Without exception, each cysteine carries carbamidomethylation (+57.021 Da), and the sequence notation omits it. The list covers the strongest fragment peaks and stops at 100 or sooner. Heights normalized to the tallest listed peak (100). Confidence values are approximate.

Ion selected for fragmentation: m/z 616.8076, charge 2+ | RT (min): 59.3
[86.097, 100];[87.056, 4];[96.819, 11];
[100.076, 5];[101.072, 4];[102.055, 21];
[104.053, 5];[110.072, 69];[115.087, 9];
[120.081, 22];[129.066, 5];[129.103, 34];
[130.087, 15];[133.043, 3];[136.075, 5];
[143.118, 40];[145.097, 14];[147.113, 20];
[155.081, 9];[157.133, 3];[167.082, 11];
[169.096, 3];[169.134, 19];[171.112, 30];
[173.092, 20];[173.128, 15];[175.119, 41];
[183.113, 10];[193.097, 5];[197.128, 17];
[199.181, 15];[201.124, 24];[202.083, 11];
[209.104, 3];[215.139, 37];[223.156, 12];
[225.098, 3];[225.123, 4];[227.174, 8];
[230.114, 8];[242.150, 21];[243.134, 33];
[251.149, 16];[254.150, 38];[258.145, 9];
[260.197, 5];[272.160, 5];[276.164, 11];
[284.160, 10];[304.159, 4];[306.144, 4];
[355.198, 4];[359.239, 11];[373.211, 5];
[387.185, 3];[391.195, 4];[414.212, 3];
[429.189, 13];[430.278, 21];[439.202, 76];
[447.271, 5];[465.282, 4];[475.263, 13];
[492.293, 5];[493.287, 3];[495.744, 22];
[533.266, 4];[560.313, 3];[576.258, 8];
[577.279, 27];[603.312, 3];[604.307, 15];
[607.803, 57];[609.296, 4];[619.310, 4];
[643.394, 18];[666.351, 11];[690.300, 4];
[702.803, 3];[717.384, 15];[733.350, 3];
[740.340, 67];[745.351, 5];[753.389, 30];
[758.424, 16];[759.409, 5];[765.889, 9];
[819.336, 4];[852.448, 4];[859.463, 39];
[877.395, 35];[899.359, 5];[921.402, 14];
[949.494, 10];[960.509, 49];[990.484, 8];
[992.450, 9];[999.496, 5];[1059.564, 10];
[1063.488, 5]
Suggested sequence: ELLHYCLER
Match probability: 0.85
Alternatives: VSAEEIAAASER, 0.10
Elemental formula: C54H85N15O16S; Cleavages seen: 6 of 8; Order not shown by the fragments: E1-L2, C6-L7
Labelled peaks (first sequence): 86.10 (immonium L/I); 102.06 (a1); 110.07 (immonium H); 133.04 (immonium C(cam)); 136.08 (immonium Y); 175.12 (y1); 215.14 (a2); 225.12 (b2-18); 243.13 (b2); 304.16 (y2); 414.21 (LHY internal); 439.20 (y6(2+)); 475.26 (b4-18); 495.74 (y7(2+)); 577.28 (y4); 607.80 (parent-18(2+)); 740.34 (y5); 877.40 (y6); 990.48 (y7)
Likely interfering peptide: AVAAGMNPM[Oxidation]DLK, charge 2, m/z 617.30; its peaks: 147.11 (y1); 171.11 (b2); 242.15 (b3); 260.20 (y2); 619.31 (y5); 733.35 (y6); 992.45 (y9); 1063.49 (y10)

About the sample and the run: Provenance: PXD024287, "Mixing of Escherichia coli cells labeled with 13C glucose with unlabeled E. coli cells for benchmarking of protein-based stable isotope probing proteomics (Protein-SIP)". Sample origin: Escherichia coli. Sample details: strain: K-12; material: cell pellet; medium: M9 minimal medium with glucose. Enzymatic digestion was performed using trypsin. Acquisition details: instrument Q Exactive Plus, fragmentation HCD.